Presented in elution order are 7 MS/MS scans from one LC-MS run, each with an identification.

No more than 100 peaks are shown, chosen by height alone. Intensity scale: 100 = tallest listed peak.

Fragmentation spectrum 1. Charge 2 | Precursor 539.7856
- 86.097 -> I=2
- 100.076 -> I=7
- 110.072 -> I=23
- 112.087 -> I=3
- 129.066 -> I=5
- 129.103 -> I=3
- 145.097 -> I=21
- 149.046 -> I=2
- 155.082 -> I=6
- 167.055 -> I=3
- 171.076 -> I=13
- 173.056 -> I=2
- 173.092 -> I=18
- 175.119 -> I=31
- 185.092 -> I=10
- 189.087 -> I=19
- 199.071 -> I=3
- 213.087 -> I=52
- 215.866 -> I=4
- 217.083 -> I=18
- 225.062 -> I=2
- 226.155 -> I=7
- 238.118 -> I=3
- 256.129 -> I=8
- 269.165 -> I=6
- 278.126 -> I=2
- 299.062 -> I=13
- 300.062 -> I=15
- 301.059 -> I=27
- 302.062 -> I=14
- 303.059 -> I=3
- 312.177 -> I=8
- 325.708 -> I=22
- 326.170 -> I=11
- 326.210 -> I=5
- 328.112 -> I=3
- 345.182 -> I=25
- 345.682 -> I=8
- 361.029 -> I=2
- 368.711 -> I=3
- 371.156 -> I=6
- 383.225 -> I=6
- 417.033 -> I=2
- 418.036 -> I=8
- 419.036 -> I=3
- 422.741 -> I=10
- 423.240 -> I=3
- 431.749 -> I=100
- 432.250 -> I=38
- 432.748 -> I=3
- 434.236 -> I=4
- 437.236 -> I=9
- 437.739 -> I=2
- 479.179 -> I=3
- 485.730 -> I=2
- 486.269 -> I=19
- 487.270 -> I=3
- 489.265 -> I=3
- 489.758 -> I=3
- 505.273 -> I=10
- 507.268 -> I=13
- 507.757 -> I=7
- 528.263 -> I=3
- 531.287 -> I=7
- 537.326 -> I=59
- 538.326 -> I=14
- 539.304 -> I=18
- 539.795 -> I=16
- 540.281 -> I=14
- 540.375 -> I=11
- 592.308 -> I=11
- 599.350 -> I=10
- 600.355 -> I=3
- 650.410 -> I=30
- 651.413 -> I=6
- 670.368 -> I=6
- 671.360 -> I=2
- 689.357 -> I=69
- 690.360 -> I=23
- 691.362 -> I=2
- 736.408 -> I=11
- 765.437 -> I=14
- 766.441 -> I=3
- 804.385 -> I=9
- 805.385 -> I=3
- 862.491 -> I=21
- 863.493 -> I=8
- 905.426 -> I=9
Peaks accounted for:
175.119  y1
312.177  y2
537.326  y4
269.165  y4^2
650.410  y5
325.708  y5^2
765.437  y6
383.225  y6^2
862.491  y7
431.749  y7^2
489.265  y8^2
217.083  b2
422.741  y7-H2O^2
199.071  b2-H2O
189.087  a2
185.092  internal DP-CO
213.087  internal DP
226.155  internal PK
326.170  internal PDL
328.112  internal DPD
86.097  L/I immonium
110.072  H immonium
112.087  R-NH3 immonium
326.210  y5^2 isotope
423.240  y7-H2O^2 isotope
432.250  y7^2 isotope
432.748  y7^2 2nd isotope
538.326  y4 isotope
651.413  y5 isotope
766.441  y6 isotope
863.493  y7 isotope
Possible identities:
1) TDPDLPKHR | 99%
Calculated mass: 1077.5567 Da | Mass error: -0.1 ppm | Bonds covered: 7 of 8 | From protein: Acyl-CoA dehydrogenase (FRAAL0378, Q0RTP4)

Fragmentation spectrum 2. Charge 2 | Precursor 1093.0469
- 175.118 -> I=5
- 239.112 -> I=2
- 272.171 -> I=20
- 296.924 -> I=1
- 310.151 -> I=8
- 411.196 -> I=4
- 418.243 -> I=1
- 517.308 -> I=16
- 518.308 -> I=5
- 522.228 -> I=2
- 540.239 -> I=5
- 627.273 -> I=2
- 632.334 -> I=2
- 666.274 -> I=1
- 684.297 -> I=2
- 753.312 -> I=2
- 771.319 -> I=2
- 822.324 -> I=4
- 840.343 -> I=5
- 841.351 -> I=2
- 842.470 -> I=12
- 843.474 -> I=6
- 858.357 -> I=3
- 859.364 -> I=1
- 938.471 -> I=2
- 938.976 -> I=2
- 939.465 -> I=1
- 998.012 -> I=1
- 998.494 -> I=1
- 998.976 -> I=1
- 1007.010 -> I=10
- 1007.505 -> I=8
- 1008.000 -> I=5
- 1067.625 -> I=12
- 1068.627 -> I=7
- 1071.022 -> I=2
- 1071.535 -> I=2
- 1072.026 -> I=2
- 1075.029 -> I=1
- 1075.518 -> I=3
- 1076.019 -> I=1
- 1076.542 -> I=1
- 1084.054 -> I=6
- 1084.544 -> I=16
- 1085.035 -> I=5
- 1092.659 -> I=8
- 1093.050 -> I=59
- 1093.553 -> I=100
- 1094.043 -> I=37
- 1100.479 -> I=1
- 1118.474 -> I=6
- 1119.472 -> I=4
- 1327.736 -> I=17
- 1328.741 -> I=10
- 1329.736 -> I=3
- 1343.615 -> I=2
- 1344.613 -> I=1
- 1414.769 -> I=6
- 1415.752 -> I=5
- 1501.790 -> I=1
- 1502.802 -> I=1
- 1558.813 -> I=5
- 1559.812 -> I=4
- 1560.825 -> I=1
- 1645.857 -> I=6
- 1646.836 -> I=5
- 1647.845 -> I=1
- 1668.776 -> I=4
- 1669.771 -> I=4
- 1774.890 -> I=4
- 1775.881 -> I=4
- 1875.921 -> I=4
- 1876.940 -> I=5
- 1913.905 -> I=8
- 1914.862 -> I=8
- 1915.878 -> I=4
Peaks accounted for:
175.118  y1
418.243  y4
517.308  y5
632.334  y6
842.470  y8
1067.625  y10
1327.736  y12
1414.769  y13
1501.790  y14
1558.813  y15
1645.857  y16
1774.890  y17
1875.921  y18
938.471  y18^2
1007.010  y19^2
310.151  b3
411.196  b4
540.239  b5
627.273  b6
684.297  b7
771.319  b8
858.357  b9
1118.474  b11
1343.615  b13
1668.776  b16
998.012  y19-H2O^2
998.494  y19-NH3^2
522.228  b5-H2O
666.274  b7-H2O
753.312  b8-H2O
840.343  b9-H2O
1100.479  b11-H2O
1084.054  parent-H2O^2
1084.544  parent-NH3^2
1093.050  parent^2
239.112  internal HT
518.308  y5 isotope
841.351  b9-H2O isotope
843.474  y8 isotope
859.364  b9 isotope
938.976  y18^2 isotope
1007.505  y19^2 isotope
1008.000  y19^2 2nd isotope
1068.627  y10 isotope
1093.553  parent^2 isotope
1119.472  b11 isotope
1328.741  y12 isotope
1329.736  y12 2nd isotope
1344.613  b13 isotope
1502.802  y14 isotope
1559.812  y15 isotope
1560.825  y15 2nd isotope
1669.771  b16 isotope
1775.881  y17 isotope
1876.940  y18 isotope
Possible identities:
1) TAHTESGSSPYPKPIDVATAR | 99%
Calculated mass: 2184.0811 Da | Mass error: -0.9 ppm | Bonds covered: 14 of 20 | From protein: NADH-quinone oxidoreductase subunit B (nuoB, Q0RRW7)

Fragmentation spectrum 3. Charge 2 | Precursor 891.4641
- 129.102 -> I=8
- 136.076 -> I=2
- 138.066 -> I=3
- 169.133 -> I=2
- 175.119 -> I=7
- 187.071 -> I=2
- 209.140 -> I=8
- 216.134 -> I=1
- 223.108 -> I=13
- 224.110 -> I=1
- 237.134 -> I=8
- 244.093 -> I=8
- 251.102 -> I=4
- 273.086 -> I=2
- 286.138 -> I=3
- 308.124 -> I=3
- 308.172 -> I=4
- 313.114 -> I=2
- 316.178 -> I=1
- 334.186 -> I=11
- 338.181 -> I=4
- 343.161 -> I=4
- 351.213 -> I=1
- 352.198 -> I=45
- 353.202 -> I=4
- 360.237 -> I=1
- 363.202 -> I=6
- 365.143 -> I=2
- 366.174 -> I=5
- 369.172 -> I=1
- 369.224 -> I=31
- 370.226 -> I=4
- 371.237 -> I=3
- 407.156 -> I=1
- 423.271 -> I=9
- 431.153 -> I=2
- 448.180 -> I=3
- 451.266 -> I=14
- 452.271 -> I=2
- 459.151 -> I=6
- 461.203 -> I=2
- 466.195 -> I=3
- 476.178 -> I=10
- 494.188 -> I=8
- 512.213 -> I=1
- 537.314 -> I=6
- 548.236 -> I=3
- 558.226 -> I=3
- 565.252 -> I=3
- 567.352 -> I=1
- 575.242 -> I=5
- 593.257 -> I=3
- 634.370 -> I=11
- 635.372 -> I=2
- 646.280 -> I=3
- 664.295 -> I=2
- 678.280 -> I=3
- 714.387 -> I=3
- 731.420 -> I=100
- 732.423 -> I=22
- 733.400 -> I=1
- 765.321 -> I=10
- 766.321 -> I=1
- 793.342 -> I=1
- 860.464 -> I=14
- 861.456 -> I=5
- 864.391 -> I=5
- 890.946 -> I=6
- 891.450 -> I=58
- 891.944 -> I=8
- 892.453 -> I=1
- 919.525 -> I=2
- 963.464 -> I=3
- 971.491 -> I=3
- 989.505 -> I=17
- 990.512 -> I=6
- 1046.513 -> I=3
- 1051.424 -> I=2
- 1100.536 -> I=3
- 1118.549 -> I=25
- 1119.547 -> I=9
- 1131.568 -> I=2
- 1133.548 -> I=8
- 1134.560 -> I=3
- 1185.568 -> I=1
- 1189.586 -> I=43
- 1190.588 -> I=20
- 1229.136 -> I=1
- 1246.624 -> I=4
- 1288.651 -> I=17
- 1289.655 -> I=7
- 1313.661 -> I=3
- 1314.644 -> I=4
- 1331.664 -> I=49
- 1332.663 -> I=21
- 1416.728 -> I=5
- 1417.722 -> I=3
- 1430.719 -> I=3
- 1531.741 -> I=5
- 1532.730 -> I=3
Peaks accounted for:
678.280  y5
765.321  y6
864.391  y7
963.464  y8
1133.548  y10
1331.664  y12
1430.719  y13
352.198  b3
451.266  b4
129.102  y1-H2O
1313.661  y12-H2O
1314.644  y12-NH3
334.186  b3-H2O
423.271  a4
338.181  internal THV
567.352  internal PTGLVV
353.202  b3 isotope
452.271  b4 isotope
766.321  y6 isotope
1134.560  y10 isotope
1332.663  y12 isotope
Possible identities:
1) ITHVPTGLVVSC[+57.0215]QNEK | 99%
Calculated mass: 1780.9142 Da | Mass error: -0.3 ppm | Bonds covered: 7 of 15 | From protein: Peptide chain release factor 1 (prfA, Q0RDA0)
Probably mixed in: SYGGEVAEEEPPPAPPR, 2+, precursor 891.42. Ions: y1 175.119, b2 251.102, b3 308.124, b4 365.143, y3 369.224, b5 494.188, y5 537.314, b6 593.257, y6 634.370, b7 664.295, y7 731.420, y8 860.464, y9 989.505, b10 1051.424, y10 1118.549, y11 1189.586, y12 1288.651, y15 1531.741

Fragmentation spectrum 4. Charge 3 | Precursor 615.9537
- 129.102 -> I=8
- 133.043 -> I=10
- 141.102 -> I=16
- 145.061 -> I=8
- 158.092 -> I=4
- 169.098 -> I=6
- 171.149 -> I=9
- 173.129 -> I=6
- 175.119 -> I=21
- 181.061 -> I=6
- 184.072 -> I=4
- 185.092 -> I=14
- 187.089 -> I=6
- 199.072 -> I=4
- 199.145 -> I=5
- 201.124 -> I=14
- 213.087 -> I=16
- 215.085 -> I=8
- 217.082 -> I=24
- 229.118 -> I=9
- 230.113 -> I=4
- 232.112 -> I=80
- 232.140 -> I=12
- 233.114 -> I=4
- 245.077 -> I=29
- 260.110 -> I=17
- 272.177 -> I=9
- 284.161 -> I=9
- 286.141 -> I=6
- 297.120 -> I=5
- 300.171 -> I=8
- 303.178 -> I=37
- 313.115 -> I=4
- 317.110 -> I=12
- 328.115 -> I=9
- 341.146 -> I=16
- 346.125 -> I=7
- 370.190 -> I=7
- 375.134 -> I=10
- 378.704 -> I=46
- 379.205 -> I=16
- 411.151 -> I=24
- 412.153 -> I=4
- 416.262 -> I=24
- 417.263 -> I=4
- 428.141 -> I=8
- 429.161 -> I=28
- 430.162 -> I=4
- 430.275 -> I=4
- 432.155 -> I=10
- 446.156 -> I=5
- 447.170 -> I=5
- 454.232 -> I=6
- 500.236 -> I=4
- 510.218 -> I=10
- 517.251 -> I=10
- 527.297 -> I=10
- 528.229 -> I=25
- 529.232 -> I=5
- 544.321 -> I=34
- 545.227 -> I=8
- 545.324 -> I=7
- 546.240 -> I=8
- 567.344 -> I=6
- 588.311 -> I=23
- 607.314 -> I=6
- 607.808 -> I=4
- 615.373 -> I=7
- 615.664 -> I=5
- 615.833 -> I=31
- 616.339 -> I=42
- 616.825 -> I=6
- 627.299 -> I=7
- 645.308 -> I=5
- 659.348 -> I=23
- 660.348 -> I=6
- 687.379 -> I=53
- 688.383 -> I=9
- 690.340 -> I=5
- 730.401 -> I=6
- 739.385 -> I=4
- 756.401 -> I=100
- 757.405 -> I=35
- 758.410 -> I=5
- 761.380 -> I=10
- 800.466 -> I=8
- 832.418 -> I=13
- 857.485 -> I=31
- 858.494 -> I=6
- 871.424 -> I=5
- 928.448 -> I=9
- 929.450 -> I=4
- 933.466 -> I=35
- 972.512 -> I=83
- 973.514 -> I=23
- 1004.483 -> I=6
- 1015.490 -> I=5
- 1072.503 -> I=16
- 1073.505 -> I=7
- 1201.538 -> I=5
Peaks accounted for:
175.119  y1
232.140  y2
303.178  y3
416.262  y4
544.321  y5
659.348  y6
756.401  y7
378.704  y7^2
871.424  y8
928.448  y9
1015.490  y10
1072.503  y11
1201.538  y12
245.077  b2
346.125  b3
447.170  b4
546.240  b5
645.308  b6
158.092  y1-NH3
527.297  y5-NH3
370.190  y7-NH3^2
328.115  b3-H2O
429.161  b4-H2O
528.229  b5-H2O
627.299  b6-H2O
217.082  a2
145.061  internal GS
171.149  internal VV-CO
173.129  internal TV-CO
185.092  internal DP-CO
199.145  internal VV
201.124  internal TV
213.087  internal DP
229.118  internal VE
286.141  internal VEG
317.110  internal GSGD
341.146  internal PDQ
454.232  internal PDQI
379.205  y7^2 isotope
417.263  y4 isotope
430.162  b4-H2O isotope
529.232  b5-H2O isotope
545.324  y5 isotope
660.348  y6 isotope
757.405  y7 isotope
758.410  y7 2nd isotope
929.450  y9 isotope
1073.505  y11 isotope
Possible identities:
1) DETTVVEGSGDPDQIAGR | 99%
Calculated mass: 1844.8388 Da | Mass error: +0.2 ppm | Bonds covered: 16 of 17
Probably mixed in: C[+57.0215]VDGIVANVER, 2+, precursor 616.31. Ions: b3 375.134, b4 432.155, y5 588.311, y6 687.379, y7 800.466, y8 857.485, y9 972.512

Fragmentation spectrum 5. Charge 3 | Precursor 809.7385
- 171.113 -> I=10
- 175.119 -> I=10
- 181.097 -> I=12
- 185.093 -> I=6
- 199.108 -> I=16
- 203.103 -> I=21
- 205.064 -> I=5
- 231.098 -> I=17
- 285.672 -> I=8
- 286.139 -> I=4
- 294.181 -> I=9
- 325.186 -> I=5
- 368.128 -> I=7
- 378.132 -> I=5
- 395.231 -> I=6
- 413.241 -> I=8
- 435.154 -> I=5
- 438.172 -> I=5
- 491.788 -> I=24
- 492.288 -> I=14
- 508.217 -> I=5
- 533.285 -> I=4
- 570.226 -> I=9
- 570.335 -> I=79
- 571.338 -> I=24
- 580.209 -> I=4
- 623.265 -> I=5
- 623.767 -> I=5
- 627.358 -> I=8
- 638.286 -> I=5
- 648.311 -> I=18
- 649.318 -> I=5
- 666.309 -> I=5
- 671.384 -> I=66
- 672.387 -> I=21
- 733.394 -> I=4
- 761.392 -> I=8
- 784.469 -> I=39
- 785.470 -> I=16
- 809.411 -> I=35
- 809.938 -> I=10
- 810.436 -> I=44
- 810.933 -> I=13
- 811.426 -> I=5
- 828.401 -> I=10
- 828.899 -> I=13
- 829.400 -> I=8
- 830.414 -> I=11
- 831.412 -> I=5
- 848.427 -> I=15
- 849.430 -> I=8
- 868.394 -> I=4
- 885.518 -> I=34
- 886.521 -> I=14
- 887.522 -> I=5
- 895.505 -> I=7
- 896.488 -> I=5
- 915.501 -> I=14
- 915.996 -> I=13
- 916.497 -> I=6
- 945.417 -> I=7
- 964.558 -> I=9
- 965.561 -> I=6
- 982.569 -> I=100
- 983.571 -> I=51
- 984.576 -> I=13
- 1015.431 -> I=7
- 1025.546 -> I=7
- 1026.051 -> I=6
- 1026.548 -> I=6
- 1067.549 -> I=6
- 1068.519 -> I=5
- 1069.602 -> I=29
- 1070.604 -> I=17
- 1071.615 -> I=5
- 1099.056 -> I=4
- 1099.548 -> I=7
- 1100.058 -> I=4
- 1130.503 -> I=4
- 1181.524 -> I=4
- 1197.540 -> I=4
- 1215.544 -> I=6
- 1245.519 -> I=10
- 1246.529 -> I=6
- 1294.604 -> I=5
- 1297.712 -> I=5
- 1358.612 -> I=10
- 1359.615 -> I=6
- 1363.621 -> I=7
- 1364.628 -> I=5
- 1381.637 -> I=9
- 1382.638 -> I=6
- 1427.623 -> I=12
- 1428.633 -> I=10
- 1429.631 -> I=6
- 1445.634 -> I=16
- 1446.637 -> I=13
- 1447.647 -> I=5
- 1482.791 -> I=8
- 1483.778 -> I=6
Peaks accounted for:
175.119  y1
570.335  y5
285.672  y5^2
671.384  y6
784.469  y7
885.518  y8
982.569  y9
491.788  y9^2
1069.602  y10
1297.712  y12
1482.791  y14
915.501  y17^2
1025.546  y19^2
1099.056  y20^2
231.098  b2
378.132  b3
435.154  b4
945.417  b8
1130.503  b10
1245.519  b11
623.265  b11^2
1358.612  b12
1445.634  b13
964.558  y9-H2O
733.394  y14-NH3^2
580.209  b5-H2O
1181.524  b11-CH4SO
1294.604  b12-CH4SO
1381.637  b13-CH4SO
1427.623  b13-H2O
203.103  a2
171.113  internal PT-CO
181.097  internal PT-H2O
185.093  internal SP
199.108  internal PT
205.064  internal M[+15.9949]G
286.139  internal SPT
325.186  internal PVQ
368.128  internal M[+15.9949]GY
413.241  internal PTIT
438.172  internal HGQD
533.285  internal PLHGQ
648.311  internal PLHGQD
492.288  y9^2 isotope
571.338  y5 isotope
623.767  b11^2 isotope
649.318  internal PLHGQD isotope
672.387  y6 isotope
785.470  y7 isotope
886.521  y8 isotope
887.522  y8 2nd isotope
915.996  y17^2 isotope
916.497  y17^2 2nd isotope
965.561  y9-H2O isotope
983.571  y9 isotope
984.576  y9 2nd isotope
1026.051  y19^2 isotope
1026.548  y19^2 2nd isotope
1070.604  y10 isotope
1071.615  y10 2nd isotope
1099.548  y20^2 isotope
1100.058  y20^2 2nd isotope
1246.529  b11 isotope
1359.615  b12 isotope
1382.638  b13-CH4SO isotope
1428.633  b13-H2O isotope
1429.631  b13-H2O 2nd isotope
1446.637  b13 isotope
1447.647  b13 2nd isotope
Possible identities:
1) TEM[+15.9949]GYPLHGQDLSPTITPVQAR | 99%
Calculated mass: 2426.1900 Da | Mass error: +1.5 ppm | Bonds covered: 14 of 21 | From protein: Aminomethyltransferase (gcvT, Q0RFF6)

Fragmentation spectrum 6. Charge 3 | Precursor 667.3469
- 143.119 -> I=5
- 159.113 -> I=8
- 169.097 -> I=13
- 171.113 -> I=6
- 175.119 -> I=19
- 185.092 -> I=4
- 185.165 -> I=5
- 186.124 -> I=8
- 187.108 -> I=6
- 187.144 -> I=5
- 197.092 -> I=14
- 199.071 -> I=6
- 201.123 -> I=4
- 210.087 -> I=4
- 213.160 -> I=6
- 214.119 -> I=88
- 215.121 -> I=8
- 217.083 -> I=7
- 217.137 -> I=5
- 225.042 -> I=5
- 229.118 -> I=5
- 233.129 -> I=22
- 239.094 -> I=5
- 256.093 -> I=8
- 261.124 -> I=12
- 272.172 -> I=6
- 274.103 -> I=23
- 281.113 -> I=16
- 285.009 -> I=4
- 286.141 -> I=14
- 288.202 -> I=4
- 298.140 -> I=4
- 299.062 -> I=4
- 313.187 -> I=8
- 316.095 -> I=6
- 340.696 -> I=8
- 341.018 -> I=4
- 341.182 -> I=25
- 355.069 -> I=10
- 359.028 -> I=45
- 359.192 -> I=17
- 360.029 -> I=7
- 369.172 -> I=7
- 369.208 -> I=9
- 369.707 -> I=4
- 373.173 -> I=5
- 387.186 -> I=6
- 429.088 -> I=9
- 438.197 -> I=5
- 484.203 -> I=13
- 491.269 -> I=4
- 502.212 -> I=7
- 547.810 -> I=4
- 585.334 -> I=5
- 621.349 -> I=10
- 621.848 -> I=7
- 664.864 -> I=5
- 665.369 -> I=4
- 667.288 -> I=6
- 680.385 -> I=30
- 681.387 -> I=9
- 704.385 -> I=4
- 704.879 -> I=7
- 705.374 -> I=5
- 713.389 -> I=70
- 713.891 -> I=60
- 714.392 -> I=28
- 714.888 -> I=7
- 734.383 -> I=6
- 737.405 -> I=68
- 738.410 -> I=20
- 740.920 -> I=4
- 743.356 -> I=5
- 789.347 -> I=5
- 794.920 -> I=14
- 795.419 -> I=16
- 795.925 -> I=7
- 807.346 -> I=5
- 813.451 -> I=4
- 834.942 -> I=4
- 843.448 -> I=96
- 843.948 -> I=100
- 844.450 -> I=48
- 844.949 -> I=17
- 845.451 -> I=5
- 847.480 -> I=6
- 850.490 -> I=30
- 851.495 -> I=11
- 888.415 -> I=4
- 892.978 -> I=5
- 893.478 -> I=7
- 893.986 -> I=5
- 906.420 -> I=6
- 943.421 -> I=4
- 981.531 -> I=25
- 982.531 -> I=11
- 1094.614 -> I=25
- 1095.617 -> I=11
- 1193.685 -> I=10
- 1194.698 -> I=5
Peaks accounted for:
175.119  y1
288.202  y2
680.385  y6
340.696  y6^2
737.405  y7
369.208  y7^2
850.490  y8
981.531  y9
491.269  y9^2
1094.614  y10
547.810  y10^2
1193.685  y11
740.920  y14^2
187.108  b2
373.173  b4
906.420  b9
186.124  y3-H2O^2
169.097  b2-H2O
298.140  b3-H2O
743.356  b8-CH4SO
789.347  b8-H2O
888.415  b9-H2O
159.113  a2
256.093  internal SEG-H2O
274.103  internal SEG
369.707  y7^2 isotope
681.387  y6 isotope
738.410  y7 isotope
851.495  y8 isotope
982.531  y9 isotope
1095.617  y10 isotope
1194.698  y11 isotope
Possible identities:
1) VSEGM[+15.9949]SSLVLMIGPGHTLR | 99%
Calculated mass: 1999.0231 Da | Mass error: -2.1 ppm | Bonds covered: 11 of 18 | From protein: CBS domain-containing protein (FRAAL5840, Q0RDJ7)

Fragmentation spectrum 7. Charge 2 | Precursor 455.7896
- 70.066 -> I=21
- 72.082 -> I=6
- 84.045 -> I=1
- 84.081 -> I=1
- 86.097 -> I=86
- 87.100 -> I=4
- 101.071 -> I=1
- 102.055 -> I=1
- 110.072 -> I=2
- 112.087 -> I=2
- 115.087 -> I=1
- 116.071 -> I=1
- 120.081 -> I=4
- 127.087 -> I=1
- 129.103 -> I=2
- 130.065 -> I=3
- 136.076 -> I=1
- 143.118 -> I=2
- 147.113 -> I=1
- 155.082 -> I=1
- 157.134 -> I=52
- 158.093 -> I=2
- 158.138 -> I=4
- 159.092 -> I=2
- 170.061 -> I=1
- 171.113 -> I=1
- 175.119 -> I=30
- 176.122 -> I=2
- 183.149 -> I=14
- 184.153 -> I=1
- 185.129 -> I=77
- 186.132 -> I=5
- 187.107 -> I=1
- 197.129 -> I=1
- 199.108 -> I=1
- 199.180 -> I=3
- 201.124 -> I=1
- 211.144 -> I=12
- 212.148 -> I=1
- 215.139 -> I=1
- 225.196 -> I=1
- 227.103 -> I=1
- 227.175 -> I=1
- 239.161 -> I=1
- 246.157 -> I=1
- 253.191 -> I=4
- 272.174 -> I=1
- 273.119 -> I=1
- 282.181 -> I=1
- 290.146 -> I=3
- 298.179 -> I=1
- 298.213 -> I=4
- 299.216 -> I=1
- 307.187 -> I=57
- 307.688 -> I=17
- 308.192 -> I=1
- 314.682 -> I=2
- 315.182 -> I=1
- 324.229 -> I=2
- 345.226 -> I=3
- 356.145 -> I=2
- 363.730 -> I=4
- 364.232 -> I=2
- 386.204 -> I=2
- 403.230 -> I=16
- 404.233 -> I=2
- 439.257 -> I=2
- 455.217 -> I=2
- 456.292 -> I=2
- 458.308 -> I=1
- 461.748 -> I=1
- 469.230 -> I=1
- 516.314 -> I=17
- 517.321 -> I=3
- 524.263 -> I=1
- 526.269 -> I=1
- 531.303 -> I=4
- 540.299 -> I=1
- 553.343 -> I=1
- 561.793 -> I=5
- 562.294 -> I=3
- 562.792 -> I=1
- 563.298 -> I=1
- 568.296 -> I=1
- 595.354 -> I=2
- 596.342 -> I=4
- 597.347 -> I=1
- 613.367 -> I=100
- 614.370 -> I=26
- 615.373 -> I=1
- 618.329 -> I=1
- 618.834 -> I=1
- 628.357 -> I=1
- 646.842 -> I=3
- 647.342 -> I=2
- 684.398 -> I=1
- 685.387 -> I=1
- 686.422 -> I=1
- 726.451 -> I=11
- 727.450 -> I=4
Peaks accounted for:
175.119  y1
290.146  y2
403.230  y3
516.314  y4
613.367  y5
307.187  y5^2
726.451  y6
363.730  y6^2
185.129  b2
298.213  b3
158.093  y1-NH3
273.119  y2-NH3
386.204  y3-NH3
595.354  y5-H2O
596.342  y5-NH3
298.179  y5-H2O^2
157.134  a2
183.149  internal LP-CO
199.180  internal LL-CO
211.144  internal LP
227.175  internal LL
324.229  internal LLP
439.257  internal PLLD
70.066  P immonium
86.097  L/I immonium
112.087  R-NH3 immonium
87.100  L/I immonium isotope
158.138  a2 isotope
176.122  y1 isotope
184.153  internal LP-CO isotope
186.132  b2 isotope
212.148  internal LP isotope
299.216  b3 isotope
307.688  y5^2 isotope
308.192  y5^2 2nd isotope
364.232  y6^2 isotope
404.233  y3 isotope
517.321  y4 isotope
597.347  y5-NH3 isotope
614.370  y5 isotope
615.373  y5 2nd isotope
727.450  y6 isotope
Possible identities:
1) ALLPLLDR | 99%
Calculated mass: 909.5648 Da | Mass error: -0.1 ppm | Bonds covered: 6 of 7 | From protein: Pyruvate dehydrogenase (FRAAL1802, Q0RPS6)

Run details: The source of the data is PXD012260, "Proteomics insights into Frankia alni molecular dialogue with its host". The sample originates from Frankia alni ACN14a. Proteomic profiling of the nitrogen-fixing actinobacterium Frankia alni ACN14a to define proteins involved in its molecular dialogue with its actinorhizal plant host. Sample conditions: strain: ACN14a. Digestion was done with trypsin. Mass spectrometer used: Q Exactive.